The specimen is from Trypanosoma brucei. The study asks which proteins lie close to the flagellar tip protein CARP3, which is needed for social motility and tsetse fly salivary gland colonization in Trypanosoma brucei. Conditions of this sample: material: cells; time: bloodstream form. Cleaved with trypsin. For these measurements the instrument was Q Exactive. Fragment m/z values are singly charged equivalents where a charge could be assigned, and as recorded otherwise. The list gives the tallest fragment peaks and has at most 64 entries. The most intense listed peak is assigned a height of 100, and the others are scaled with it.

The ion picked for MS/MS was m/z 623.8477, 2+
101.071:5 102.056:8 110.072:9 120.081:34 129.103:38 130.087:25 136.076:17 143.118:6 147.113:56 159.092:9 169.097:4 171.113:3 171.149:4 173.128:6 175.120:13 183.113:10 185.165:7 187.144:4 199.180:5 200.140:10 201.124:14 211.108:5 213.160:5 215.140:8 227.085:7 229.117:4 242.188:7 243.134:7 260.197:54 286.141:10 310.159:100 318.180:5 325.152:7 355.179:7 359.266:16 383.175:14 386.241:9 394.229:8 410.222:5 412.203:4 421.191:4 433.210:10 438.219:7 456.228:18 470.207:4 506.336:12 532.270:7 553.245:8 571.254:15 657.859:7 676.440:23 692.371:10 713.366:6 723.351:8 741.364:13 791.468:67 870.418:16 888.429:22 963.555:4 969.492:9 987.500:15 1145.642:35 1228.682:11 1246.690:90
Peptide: not identified